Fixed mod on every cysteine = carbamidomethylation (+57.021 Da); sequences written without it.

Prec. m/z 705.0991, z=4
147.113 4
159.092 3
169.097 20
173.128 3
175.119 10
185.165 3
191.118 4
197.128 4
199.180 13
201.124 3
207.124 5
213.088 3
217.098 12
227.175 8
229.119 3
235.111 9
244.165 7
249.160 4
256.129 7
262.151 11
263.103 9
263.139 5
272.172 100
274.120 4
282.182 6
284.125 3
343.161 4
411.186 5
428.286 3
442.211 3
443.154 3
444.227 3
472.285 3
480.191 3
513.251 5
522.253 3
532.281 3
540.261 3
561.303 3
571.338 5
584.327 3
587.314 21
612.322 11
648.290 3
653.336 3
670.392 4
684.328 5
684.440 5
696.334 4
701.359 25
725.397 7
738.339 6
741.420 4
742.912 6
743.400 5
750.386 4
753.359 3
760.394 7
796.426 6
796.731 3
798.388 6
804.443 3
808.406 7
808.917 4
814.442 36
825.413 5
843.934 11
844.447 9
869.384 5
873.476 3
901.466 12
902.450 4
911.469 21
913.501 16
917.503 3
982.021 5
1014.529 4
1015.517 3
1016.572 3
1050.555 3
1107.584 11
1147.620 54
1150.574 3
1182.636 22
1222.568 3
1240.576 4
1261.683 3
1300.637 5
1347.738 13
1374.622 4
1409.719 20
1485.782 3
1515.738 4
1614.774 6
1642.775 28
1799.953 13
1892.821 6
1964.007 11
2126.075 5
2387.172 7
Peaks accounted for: y1 +R (175.12), y2 +S (262.15), y5 +PVE (587.31), y6 +N (701.36), y7 +I (814.44), y8 +V (913.50), y9 +H (1050.56), y10 +P (1147.62), y12 +SL (1347.74), y13^2 +H (742.91), y15^2 +AM (843.93), y16 +L (1799.95), y17^2 +Y (982.02), y18 +Y (2126.08), y20^2 +SS (1150.57), y21 +S (2387.17), b2 +FD (263.10), y6-NH3 (684.33), y7-H2O (796.43), a2 (235.11), internal PAS (256.13), internal DPA (284.13), internal PASS (343.16)
Putative IDs:
- FDPASSSYYLAMHSLPHVINPVESR, probability 99%
Modifications: none
Share of listed intensity explained: 34%
Neutral mass: 2816.367 Da

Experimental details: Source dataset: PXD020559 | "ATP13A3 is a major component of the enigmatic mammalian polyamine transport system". Sampled organism(s): Cricetulus griseus. Experimental condition: strain: CHO cells; material: cells; extract: membrane fraction. The enzyme used for digestion was trypsin. MS used: Q Exactive HF. Peaks come from MaxQuant's processed lists, in which most multiply charged fragments are given as 1+.